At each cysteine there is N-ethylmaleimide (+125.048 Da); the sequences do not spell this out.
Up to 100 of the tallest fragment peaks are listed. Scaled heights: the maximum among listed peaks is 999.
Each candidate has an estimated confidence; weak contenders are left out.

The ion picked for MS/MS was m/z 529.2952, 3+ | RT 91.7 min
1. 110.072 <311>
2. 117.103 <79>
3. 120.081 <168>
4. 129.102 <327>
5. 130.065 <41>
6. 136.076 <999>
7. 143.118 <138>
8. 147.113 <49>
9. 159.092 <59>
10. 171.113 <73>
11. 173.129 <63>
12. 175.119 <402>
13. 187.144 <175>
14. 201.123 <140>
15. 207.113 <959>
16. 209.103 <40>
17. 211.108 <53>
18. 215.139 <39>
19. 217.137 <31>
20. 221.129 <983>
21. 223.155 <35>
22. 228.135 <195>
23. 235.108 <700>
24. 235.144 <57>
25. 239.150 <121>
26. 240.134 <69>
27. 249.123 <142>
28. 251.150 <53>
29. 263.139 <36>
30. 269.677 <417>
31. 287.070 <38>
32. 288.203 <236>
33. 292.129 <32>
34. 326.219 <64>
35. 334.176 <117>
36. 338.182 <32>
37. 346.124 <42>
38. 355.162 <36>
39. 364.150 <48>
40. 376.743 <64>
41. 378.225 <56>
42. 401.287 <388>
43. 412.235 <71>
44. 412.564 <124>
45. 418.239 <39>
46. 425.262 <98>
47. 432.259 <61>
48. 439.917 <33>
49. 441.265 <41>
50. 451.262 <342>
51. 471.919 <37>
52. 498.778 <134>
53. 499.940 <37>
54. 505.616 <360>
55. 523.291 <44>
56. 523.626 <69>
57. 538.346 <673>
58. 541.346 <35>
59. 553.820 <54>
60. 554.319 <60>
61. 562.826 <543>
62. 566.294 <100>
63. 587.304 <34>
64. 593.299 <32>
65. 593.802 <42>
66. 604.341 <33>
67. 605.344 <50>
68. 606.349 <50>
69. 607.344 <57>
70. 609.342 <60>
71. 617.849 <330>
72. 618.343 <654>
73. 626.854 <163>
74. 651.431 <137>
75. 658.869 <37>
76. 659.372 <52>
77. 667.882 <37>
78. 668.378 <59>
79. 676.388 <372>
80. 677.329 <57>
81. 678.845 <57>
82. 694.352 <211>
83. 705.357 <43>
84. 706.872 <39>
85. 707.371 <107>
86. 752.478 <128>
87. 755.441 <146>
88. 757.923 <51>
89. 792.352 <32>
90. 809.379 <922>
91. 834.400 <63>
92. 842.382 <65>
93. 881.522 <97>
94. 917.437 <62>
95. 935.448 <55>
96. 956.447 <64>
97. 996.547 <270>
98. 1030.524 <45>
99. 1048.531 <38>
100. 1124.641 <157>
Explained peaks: 110.072 [imm. H]; 136.076 [imm. Y]; 175.119 [y1]; 187.144 [int(TI-CO)]; 207.113 [a2]; 215.139 [int(TI)]; 223.155 [int(IH-CO)]; 228.135 [int(VQ)]; 235.108 [b2]; 235.144 [int(YV-CO)]; 251.150 [int(IH)]; 263.139 [int(YV)]; 269.677 [y4^2]; 288.203 [y2]; 326.219 [y5^2]; 334.176 [b3]; 346.124 [int(DET)]; 376.743 [y6^2]; 401.287 [y3]; 418.239 [y10^3]; 432.259 [y7-H2O^2]; 441.265 [y7^2]; 451.262 [y11^3]; 498.778 [y8^2]; 505.616 [y12^3]; 523.291 [prec-H2O^3]; 523.626 [prec-H2O^3 M+1]; 538.346 [y4]; 553.820 [y9-H2O^2]; 554.319 [y9-H2O^2 M+1]; 562.826 [y9^2]; 593.299 [b10^2]; 593.802 [b10^2 M+1]; 617.849 [y10-H2O^2]; 618.343 [y10-NH3^2]; 626.854 [y10^2]; 651.431 [y5]; 676.388 [y11^2]; 705.357 [b6]; 752.478 [y6]; 757.923 [y12^2]; 834.400 [b7]; 881.522 [y7]; 917.437 [b8-H2O]; 935.448 [b8]; 996.547 [y8]; 1030.524 [b9-H2O]; 1048.531 [b9]; 1124.641 [y9]
Putative peptide: AYVQKDETIHILR
Confidence: 0.99
Formula: C71H116N20O21
Mass error: +0.9 ppm
Cleavages seen: 12 of 12
Protein's organism: Drosophila melanogaster
Precursor neutral mass: 1584.864 Da

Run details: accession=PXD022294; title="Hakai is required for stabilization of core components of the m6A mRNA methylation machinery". The sample comes from Drosophila melanogaster. The protein sample was treated with trypsin for digestion. MS instrument: Q Exactive Plus | fragmentation: HCD.